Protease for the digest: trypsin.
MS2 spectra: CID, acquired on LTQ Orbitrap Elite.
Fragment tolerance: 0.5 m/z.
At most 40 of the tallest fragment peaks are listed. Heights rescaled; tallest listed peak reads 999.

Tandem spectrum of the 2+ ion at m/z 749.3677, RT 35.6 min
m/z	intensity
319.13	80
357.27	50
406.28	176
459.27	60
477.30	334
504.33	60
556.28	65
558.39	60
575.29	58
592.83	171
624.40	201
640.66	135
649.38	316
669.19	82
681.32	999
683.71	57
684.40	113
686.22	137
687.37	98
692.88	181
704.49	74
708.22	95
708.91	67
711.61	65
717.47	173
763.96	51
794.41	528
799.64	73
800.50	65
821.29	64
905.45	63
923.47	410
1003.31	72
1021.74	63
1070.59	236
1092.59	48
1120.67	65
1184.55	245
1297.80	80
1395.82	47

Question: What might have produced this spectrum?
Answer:
1) LSLNM[+15.9949]ELGFASGDK - 0.99

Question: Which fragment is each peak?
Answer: 681.32 is y7+, 794.41 is y8+, 923.47 is y9+, 477.30 is y5+, 649.38 is y12++, 1184.55 is y11+, 1070.59 is y10+, 624.40 is y6+, 692.88 is y13++, 406.28 is y4+, 592.83 is y11++, 640.66 is y12-H2O++, 1297.80 is y12+, 319.13 is y3+, 704.49 is b6+, 1021.74 is b9+, 905.45 is y9-H2O+, 558.39 is b5-NH3+, 459.27 is y5-H2O+, 575.29 is b5+, 1092.59 is b10+